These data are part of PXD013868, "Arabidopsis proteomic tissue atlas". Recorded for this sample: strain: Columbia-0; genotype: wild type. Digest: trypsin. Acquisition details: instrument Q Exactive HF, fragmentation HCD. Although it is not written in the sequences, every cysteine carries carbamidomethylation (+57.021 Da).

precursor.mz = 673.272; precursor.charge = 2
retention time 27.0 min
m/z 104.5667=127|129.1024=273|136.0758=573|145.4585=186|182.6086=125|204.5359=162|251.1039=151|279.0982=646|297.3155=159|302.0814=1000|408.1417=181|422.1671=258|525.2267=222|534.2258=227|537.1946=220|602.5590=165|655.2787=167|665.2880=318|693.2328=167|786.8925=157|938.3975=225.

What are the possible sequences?
YDECIKDCDK
Confidence: 99%

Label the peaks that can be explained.
129.1024 is y1-H2O, 136.0758 is imm(Y), 251.1039 is a2, 279.0982 is b2, 408.1417 is b3, 422.1671 is y3, 525.2267 is y8-H2O++, 534.2258 is y8++, 537.1946 is y4, 665.2880 is y5, 938.3975 is y7

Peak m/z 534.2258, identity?
The signal at m/z 534.2258 corresponds to y8++, namely the last 8 residues (ECIKDCDK), charge 2+.

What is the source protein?
Hsp70-Hsp90 organizing protein 2 (HOP2, Q5XEP2), residues 293 to 302; it is shared, with other genes numbering 2.